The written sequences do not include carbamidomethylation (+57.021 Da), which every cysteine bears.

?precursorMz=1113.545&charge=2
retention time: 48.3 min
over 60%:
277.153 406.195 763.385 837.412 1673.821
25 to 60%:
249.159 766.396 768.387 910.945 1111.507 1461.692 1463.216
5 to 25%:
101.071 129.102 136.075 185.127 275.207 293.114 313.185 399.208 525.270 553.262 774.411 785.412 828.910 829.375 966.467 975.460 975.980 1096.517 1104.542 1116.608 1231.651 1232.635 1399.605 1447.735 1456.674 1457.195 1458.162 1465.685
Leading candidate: IYEFPETDDEEENKLVKK - strong
PTMs: none
Formula: C99H152N22O36
Theoretical neutral mass: 2225.0740 Da
Share of listed intensity explained: 61%
Organism: Homo sapiens
Measured neutral mass: 2225.075 Da
What each peak is:
  406.195 b(3)
  1673.821 y(14)
  837.412 y(14)(2+)
  277.153 b(2)
  249.159 a(2)
  910.945 y(15)(2+)
  275.207 y(2)
  129.102 y(1)-H2O
  975.460 y(16)(2+)
  553.262 b(4)
  1104.542 p-H2O(2+)
  1447.735 y(12)
  136.075 immonium Y
  1231.651 y(10)
  525.270 a(4)
  293.114 int(YE)
  828.910 y(14)-NH3(2+)
  966.467 y(16)-H2O(2+)
  1116.608 y(9)

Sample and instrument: The sample is from Homo sapiens. The sample: extract: whole proteome; method: triplex SILAC (light/medium/heavy), basic reversed-phase fractionation, Q Exactive; silac mix: light lenalidomide 1 uM, medium lenalidomide 10 uM, heavy DMSO; fraction: 16. For digestion, trypsin was used. For these spectra the fragmentation method was HCD.